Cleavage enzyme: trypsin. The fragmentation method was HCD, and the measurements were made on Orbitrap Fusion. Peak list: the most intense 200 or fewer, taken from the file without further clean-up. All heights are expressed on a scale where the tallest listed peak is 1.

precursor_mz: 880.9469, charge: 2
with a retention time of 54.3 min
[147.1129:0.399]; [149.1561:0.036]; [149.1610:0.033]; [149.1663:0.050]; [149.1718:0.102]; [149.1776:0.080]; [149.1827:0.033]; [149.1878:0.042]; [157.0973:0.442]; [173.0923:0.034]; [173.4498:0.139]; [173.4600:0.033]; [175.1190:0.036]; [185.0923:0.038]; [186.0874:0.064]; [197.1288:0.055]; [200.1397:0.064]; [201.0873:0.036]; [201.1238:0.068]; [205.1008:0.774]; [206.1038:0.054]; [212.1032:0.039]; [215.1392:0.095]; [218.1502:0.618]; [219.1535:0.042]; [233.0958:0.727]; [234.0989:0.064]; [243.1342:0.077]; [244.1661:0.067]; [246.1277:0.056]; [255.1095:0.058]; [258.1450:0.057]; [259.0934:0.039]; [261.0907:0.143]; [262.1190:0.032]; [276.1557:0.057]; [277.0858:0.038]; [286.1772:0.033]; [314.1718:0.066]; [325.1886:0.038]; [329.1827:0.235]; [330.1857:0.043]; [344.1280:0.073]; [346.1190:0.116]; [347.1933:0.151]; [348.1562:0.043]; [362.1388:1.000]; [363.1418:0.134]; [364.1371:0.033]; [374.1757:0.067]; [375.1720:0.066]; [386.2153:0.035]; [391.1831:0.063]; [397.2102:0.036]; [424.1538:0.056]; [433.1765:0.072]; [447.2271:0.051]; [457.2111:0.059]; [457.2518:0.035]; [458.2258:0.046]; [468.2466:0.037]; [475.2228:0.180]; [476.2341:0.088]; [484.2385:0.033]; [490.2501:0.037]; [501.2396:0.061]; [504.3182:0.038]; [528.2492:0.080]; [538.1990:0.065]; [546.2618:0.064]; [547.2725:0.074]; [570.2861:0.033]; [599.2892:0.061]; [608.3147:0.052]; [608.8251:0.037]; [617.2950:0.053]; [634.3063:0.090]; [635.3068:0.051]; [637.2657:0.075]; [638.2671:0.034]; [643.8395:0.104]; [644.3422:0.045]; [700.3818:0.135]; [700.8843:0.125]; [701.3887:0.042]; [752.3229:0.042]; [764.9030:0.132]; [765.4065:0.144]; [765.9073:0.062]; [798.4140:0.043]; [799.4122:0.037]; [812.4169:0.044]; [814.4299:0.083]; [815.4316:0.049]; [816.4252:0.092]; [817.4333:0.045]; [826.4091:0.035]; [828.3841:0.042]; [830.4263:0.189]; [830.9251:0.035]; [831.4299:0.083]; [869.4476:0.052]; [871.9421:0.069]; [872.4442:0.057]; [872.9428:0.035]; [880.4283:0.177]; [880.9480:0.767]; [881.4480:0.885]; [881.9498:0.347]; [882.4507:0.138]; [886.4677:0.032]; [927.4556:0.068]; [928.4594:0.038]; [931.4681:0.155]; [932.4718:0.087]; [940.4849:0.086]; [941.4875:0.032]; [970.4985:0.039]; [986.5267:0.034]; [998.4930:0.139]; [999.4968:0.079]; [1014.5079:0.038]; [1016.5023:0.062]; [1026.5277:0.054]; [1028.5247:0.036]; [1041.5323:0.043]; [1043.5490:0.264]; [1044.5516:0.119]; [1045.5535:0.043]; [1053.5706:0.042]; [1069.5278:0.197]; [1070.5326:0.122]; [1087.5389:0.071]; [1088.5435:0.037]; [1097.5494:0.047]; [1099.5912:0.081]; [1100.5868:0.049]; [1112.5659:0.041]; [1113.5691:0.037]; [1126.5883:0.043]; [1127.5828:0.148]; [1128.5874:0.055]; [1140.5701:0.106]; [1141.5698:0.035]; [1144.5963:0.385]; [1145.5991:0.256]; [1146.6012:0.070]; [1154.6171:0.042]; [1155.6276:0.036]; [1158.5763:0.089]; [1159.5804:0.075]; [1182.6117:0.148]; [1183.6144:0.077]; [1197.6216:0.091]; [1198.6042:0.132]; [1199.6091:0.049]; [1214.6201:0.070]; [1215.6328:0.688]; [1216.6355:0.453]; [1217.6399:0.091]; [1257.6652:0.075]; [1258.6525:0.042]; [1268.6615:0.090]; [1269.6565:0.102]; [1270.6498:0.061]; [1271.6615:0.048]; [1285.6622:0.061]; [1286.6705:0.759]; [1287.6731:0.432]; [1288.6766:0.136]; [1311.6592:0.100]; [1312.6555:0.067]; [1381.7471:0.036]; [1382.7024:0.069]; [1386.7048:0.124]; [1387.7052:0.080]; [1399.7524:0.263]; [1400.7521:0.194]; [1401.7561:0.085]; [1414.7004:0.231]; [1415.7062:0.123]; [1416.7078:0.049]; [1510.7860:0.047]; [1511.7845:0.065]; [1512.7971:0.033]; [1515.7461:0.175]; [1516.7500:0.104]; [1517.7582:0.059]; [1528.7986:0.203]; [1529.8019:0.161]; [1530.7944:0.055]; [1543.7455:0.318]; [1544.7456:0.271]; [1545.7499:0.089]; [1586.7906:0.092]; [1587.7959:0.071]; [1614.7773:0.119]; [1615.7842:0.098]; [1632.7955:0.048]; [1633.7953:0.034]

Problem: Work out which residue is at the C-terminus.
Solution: That is lysine (K).

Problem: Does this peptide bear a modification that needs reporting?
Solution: No, none to report.

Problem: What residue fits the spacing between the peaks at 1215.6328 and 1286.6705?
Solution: The spacing of 71.0377 matches alanine (A), whose residue mass is 71.0371.

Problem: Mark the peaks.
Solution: y1 147.1129, internal AT 173.0923, internal PV 197.1288, y2-H2O 200.1397, internal AE 201.0873, y2-NH3 201.1238, a2 205.1008, a2 isotope 206.1038, internal EL-CO 215.1392, y2 218.1502, y2 isotope 219.1535, b2 233.0958, b2 isotope 234.0989, internal EL 243.1342, internal VSA 258.1450, internal EE 259.0934, internal ME 261.0907, internal ELA 314.1718, y3-H2O 329.1827, y3-H2O isotope 330.1857, b3-H2O 344.1280, y3 347.1933, b3 362.1388, b3 isotope 363.1418, internal MEL 374.1757, internal ATGR 386.2153, a4 447.2271, b4-H2O 457.2111, y4-H2O 458.2258, b4 475.2228, y4 476.2341, internal PVSAE 484.2385, b5-H2O 528.2492, b5 546.2618, y5 547.2725, b6-H2O 599.2892, y12++ 608.3147, b6 617.2950, y6 634.3063, y6 isotope 635.3068, y13++ 643.8395, y13++ isotope 644.3422, y14++ 700.3818, y14++ isotope 700.8843, y14++ 2nd isotope 701.3887, y15++ 764.9030, y15++ isotope 765.4065, y15++ 2nd isotope 765.9073, y8-H2O 812.4169, y8 830.4263, y8 isotope 831.4299, precursor-H2O++ 871.9421, precursor-H2O++ isotope 872.4442, precursor-H2O++ 2nd isotope 872.9428, precursor++ 880.9480, precursor++ isotope 881.4480, precursor++ 2nd isotope 881.9498, precursor++ 3rd isotope 882.4507, b9 931.4681, b9 isotope 932.4718, y9 986.5267, y10-NH3 1026.5277, b10 1028.5247, y10 1043.5490, y10 isotope 1044.5516, y10 2nd isotope 1045.5535, a11 1099.5912, a11 isotope 1100.5868, y11-H2O 1126.5883, b11 1127.5828, b11 isotope 1128.5874, y11 1144.5963, y11 isotope 1145.5991, y11 2nd isotope 1146.6012, y12-H2O 1197.6216, y12-NH3 1198.6042, y12-NH3 isotope 1199.6091, b12 1214.6201, y12 1215.6328, y12 isotope 1216.6355, y12 2nd isotope 1217.6399, a13 1257.6652, y13-H2O 1268.6615, y13-H2O isotope 1269.6565, y13-H2O 2nd isotope 1270.6498, y13-H2O 3rd isotope 1271.6615, b13 1285.6622, y13 1286.6705, y13 isotope 1287.6731, y13 2nd isotope 1288.6766, y14-H2O 1381.7471, a14 1386.7048, a14 isotope 1387.7052, y14 1399.7524, y14 isotope 1400.7521, y14 2nd isotope 1401.7561, b14 1414.7004, b14 isotope 1415.7062, b14 2nd isotope 1416.7078, y15-H2O 1510.7860, y15-NH3 1511.7845, y15-NH3 isotope 1512.7971, a15 1515.7461, a15 isotope 1516.7500, a15 2nd isotope 1517.7582, y15 1528.7986, y15 isotope 1529.8019, y15 2nd isotope 1530.7944, b15 1543.7455, b15 isotope 1544.7456, b15 2nd isotope 1545.7499, a16 1586.7906, a16 isotope 1587.7959, b16 1614.7773, b16 isotope 1615.7842

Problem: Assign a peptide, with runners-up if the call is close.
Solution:
1. TMELAATGRPVSAEEAK, 99%

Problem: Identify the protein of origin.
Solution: Enoyl-CoA hydratase/isomerase family protein (HMPREF0397_1423, D5RDY8), residues 161 to 177.

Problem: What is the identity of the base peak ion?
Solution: The ion at m/z 362.1388 is b3, corresponding to the first 3 residues (TME), charge 1+.

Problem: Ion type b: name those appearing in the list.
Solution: b2, b3, b4, b5, b6, b9, b10, b11, b12, b13, b14, b15 and b16.